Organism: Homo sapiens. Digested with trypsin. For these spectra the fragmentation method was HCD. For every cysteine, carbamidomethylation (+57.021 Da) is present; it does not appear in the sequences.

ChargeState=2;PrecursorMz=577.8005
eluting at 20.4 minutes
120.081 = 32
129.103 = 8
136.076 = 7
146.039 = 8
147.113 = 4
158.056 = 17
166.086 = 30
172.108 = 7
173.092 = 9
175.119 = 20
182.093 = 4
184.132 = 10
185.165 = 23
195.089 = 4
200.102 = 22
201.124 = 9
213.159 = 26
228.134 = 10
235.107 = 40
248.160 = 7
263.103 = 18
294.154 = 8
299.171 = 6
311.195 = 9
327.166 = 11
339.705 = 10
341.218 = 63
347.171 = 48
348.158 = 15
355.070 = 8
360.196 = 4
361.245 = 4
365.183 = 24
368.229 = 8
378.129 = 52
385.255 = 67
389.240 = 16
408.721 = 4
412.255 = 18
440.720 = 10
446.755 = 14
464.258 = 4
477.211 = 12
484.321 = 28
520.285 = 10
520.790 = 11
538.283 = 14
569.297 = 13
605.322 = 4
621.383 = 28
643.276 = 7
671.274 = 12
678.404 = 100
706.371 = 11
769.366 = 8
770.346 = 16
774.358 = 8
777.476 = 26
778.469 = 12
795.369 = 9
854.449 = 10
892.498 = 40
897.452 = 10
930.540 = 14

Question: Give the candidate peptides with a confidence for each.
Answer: N(deam)FDVGHVPIR, probability 0.99

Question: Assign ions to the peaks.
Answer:
678.404 y6
385.255 y3
378.129 b3
235.107 a2
892.498 y8
120.081 F immonium
621.383 y5
484.321 y4
777.476 y7
175.119 y1
263.103 b2
770.346 b7
389.240 y7++
446.755 y8++
671.274 b6
520.790 y9++ 13C
520.285 y9++
339.705 y6++
311.195 y5++
368.229 y3-NH3
294.154 int(VGH)
195.089 int(GH)

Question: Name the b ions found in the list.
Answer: b2, b3, b6 and b7.

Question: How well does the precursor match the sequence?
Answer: theoretical_mz=577.8013; error=-1.4 ppm.